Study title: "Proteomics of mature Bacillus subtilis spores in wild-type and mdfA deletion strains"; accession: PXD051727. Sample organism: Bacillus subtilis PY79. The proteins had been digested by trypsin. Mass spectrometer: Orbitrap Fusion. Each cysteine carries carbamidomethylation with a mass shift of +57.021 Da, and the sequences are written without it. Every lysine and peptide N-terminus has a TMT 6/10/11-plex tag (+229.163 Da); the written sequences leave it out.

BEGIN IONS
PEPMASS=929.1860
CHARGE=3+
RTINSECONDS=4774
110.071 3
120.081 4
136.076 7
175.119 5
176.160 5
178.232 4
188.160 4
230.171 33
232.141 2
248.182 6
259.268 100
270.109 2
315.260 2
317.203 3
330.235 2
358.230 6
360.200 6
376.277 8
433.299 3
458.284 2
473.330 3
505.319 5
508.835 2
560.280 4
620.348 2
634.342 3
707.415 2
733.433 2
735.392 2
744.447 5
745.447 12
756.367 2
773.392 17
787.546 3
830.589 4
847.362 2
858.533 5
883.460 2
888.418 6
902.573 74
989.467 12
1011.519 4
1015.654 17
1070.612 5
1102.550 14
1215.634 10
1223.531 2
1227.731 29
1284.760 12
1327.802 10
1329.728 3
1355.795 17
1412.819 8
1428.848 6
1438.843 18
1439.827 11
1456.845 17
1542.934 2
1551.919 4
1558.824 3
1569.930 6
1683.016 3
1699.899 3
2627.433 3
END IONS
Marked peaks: 175.119 -> y1 +R, 232.141 -> y2 +G, 360.200 -> y3 +Q, 560.280 -> y5 +AE, 773.392 -> y7 +NV, 888.418 -> y8 +N(+0.98), 989.467 -> y9 +T, 1102.550 -> y10 +L, 1215.634 -> y11 +I, 317.203 -> b1 +S, 787.546 -> b3 +LK, 902.573 -> b4 +D, 1015.654 -> b5 +L, 1227.731 -> b7 +PD, 1284.760 -> b8 +G, 1355.795 -> b9 +A, 1456.845 -> b10 +T, 1569.930 -> b11 +I, 1683.016 -> b12 +I, 756.367 -> y7-NH3, 1438.843 -> b10-H2O, 1439.827 -> b10-NH3, 1551.919 -> b11-H2O, 1327.802 -> a9, 1428.848 -> a10, 270.109 -> int. PDG, 230.171 -> whole tag
Potential peptides:
1. SLKDLPDGATIILTN(+0.98)NVAEQGR as its M+1 isotope (0.90)
Chemical formula: C115[13C]8H208N30[15N]2O40; Monoisotopic mass: 2783.5435 Da; Explained intensity: 59%; Bonds covered: 17 of 21; From protein: Methionine-binding lipoprotein MetQ (metQ, O32167); Position in protein: 123-144; Precursor neutral mass: 2784.536 Da (M+1 peak)